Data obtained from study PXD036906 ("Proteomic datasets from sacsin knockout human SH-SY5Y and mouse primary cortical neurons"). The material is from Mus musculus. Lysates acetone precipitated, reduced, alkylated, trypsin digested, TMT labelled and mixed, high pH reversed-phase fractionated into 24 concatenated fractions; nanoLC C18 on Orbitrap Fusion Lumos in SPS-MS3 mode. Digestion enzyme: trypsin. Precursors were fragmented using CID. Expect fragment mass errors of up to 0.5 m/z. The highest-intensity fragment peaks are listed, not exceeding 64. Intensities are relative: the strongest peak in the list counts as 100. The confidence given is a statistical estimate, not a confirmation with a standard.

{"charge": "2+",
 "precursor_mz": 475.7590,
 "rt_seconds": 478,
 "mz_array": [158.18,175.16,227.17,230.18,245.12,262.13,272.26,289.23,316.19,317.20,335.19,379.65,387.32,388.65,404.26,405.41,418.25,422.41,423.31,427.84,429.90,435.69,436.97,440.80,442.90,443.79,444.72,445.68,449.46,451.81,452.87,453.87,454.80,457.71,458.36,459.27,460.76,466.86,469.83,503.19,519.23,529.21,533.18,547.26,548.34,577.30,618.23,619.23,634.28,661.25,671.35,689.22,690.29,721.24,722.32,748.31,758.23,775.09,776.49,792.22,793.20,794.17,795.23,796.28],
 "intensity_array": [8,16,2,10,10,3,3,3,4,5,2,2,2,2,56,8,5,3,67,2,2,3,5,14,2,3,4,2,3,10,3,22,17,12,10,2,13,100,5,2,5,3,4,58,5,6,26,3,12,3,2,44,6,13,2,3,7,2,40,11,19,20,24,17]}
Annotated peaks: [(175.16, "y1"), (262.13, "y2"), (404.26, "y4"), (533.18, "y5"), (634.28, "y6"), (317.20, "b1"), (418.25, "b2"), (547.26, "b3"), (618.23, "b4"), (689.22, "b5"), (776.49, "b6"), (245.12, "y2-NH3"), (316.19, "y3-NH3"), (529.21, "b3-H2O"), (671.35, "b5-H2O"), (289.23, "a1"), (519.23, "a3"), (466.86, "precursor-H2O^2"), (405.41, "y4+i"), (548.34, "b3+i"), (619.23, "b4+i"), (690.29, "b5+i")]
Sequence: (tmt)-STEAASR (near certain)
Modified residues: a TMT 6/10/11-plex tag on the N-terminus | Formula: C35[13C]4H68N11[15N]O15 | Mass error: +0.3 ppm | Bond coverage: 6 of 6 | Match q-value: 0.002 | Protein: WD repeat and FYVE domain-containing protein 3 (Wdfy3, Q6VNB8) | Protein's organism: Mus musculus | Measured neutral mass: 949.503 Da | Residues whose order the peaks leave open: none